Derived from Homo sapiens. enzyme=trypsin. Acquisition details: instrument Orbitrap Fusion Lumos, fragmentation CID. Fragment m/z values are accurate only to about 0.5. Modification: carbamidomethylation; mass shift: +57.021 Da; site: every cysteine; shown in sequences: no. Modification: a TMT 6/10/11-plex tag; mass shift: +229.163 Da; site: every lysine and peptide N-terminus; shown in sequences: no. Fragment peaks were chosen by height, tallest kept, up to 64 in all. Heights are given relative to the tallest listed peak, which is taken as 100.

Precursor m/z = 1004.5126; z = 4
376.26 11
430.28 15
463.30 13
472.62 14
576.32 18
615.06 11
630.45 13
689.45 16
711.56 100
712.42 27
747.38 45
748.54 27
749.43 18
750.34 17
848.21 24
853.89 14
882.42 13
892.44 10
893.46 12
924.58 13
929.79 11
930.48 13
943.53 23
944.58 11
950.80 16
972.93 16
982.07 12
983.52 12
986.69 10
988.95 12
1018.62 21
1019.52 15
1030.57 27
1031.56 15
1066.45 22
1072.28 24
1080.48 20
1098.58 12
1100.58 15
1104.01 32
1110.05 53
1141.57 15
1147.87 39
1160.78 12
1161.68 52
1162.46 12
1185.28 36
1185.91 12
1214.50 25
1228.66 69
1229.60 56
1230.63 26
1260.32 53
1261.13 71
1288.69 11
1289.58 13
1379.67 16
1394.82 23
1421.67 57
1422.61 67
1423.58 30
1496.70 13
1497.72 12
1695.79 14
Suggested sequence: SIPGYPSSPLPGNPTPPM(+15.99)TPSSSVPYMSPNQEVK (confidence 0.85); alternatively none of these (confidence 0.15)
Mods: oxidation on M18; Monoisotopic mass: 4014.0160 Da; Precursor mass error: +1.3 ppm; Matched intensity: 41%; Source protein: Zinc finger MIZ domain-containing protein 2 (ZMIZ2, Q8NF64); Species: Homo sapiens
Matched peaks: 711.56 = y10++ | 1228.66 = b10 | 1421.67 = y10 | 1229.60 = b10 M+1 | 1260.32 = y21++ | 1161.68 = y8 | 747.38 = b5 | 1030.57 = y7 | 748.54 = b5 M+1 | 848.21 = y13++ or b15++ | 943.53 = y6 | 1018.62 = b8 or b18++ | 430.28 = b2 | 1031.56 = y7 M+1 | 1496.70 = b13 | 1497.72 = b13 M+1 | 376.26 = y1 | 944.58 = y6 M+1 | 1288.69 = b24-H2O++